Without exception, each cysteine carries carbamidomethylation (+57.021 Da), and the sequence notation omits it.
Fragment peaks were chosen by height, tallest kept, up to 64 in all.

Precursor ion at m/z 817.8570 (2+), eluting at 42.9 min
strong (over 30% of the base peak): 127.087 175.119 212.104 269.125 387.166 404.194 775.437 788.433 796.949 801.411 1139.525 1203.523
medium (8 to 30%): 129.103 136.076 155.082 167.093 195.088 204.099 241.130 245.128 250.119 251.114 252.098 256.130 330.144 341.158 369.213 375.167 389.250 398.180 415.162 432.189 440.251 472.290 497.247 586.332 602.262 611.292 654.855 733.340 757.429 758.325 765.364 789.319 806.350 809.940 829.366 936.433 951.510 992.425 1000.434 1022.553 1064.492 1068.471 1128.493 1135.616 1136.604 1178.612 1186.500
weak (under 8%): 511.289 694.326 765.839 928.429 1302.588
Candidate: GPNYPNYAM[+15.9949]NVGHQG
Posterior probability: 99%
Competing matches: none
Calculated monoisotopic mass: 1633.6943 Da; Bonds covered: 11 of 14; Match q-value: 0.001; Precursor neutral mass: 1633.699 Da; Stretches of unproven order: G1-P2, P5-N6, Q14-G15
Explained peaks: 127.087: a2; 136.076: imm(Y); 155.082: b2; 204.099: y2; 241.130: a3; 251.114: b3-18; 252.098: b3-17; 269.125: b3; 341.158: y3; 375.167: int. PNY; 398.180: y4; 404.194: a4; 415.162: b4-17; 432.189: b4; 497.247: y5; 602.262: y11^2+; 611.292: y6; 694.326: y7-64; 758.325: y7; 765.364: y8-64; 789.319: b7-17; 806.350: b7; 829.366: y8; 928.429: y9-64; 992.425: y9; 1139.525: y11-64; 1186.500: y11-17; 1203.523: y11; 1302.588: y12-64

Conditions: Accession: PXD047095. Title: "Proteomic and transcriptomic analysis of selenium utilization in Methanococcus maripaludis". The analysed material came from Methanococcus maripaludis. The study asks which genes and proteins of the methanogenic archaeon Methanococcus maripaludis respond to selenium supply. Five replicate cultures grown with selenite (culture 0) were serially passaged eight times in selenium-free medium (cultures 1 to 8), and the proteome and transcriptome of selenium-adequate and selenium-depleted cells were compared. Selenium sources and putative transporter mutants were further tested with a reporter strain. The sample: strain: JJ (DSM 2067); genome: CP026606; material: cells; medium: McSe medium. enzyme=trypsin. The fragmentation method was HCD, and the measurements were made on Q Exactive.